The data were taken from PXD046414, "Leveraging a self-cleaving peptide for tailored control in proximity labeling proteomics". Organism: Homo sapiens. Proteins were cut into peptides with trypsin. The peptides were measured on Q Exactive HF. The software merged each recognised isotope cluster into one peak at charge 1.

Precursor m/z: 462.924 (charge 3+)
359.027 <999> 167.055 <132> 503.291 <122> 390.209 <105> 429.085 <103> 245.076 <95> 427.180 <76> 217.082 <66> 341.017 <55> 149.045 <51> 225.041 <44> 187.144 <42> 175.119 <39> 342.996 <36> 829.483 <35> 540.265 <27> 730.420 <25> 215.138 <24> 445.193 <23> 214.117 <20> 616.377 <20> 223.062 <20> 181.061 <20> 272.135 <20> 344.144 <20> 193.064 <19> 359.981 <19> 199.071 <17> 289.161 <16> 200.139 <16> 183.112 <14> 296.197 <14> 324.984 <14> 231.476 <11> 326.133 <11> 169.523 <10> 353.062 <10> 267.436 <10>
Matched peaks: 175.119 -> y1, 289.161 -> y2, 390.209 -> y3, 503.291 -> y4, 616.377 -> y5, 730.420 -> y6, 829.483 -> y7, 245.076 -> b2, 344.144 -> b3, 445.193 -> b4, 272.135 -> y2-NH3, 326.133 -> b3-H2O, 427.180 -> b4-H2O, 540.265 -> b5-H2O, 217.082 -> a2
Top hit: DEVTIVNILTNR
Match probability: 99%
Mods: none | Molecular formula: C59H103N17O21 | Theoretical neutral mass: 1385.7514 Da | Matched intensity: 29% | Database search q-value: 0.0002 | From protein: Annexin A2 (ANXA2, P07355) | Protein positions: 52-63 | Order not fixed by the main ion series: D1-E2